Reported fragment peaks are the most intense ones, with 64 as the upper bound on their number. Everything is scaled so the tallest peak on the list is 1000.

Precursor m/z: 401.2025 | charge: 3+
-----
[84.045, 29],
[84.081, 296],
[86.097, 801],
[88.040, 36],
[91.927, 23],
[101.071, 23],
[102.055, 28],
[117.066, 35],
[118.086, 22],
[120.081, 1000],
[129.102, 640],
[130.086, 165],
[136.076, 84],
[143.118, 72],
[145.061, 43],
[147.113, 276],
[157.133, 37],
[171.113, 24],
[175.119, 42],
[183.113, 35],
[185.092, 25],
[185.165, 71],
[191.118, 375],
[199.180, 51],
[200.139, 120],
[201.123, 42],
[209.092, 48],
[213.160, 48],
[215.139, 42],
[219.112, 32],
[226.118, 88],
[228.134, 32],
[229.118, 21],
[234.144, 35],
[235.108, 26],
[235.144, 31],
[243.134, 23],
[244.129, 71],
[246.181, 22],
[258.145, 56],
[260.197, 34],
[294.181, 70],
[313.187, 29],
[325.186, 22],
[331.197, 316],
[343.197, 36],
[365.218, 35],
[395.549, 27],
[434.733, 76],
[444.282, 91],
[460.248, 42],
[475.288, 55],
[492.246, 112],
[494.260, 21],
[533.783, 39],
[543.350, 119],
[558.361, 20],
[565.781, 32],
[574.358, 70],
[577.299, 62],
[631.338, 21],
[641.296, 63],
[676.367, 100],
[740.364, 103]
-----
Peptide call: AFDKVM(ox)EAFK (99%)
Chemical formula: C55H84N12O16S; Share of listed intensity explained: 56%; Cleavages seen: 9 of 9; Order not fixed by the main ion series: none
Assigned peaks: imm E-H2O 84.045, imm K-NH3 84.081, imm D 88.040, imm E 102.055, imm F 120.081, y_1-H2O 129.102, y_1-NH3 130.086, y_1 147.113, y_3 2+ 183.113, a_2 191.118, b_2 219.112, y_2 294.181, int. DKV 343.197, y_3 365.218, y_7 2+ 434.733, y_8-CH4SO 2+ 460.248, y_8 2+ 492.246, y_4 494.260, y_9-CH4SO 2+ 533.783, y_9 2+ 565.781, y_5-CH4SO 577.299, y_5 641.296, y_6-CH4SO 676.367, y_6 740.364

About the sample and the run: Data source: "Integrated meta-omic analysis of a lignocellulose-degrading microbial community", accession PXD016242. Experimental condition: organism: SEM1b microbial consortium (Ruminiclostridium thermocellum, Coprothermobacter proteolyticus, Methanothermobacter thermautotrophicus and others); material: cells from culture; medium: spruce cellulose medium; time: 13 h. The enzyme used for digestion was trypsin. Recorded with HCD fragmentation (instrument: Q Exactive).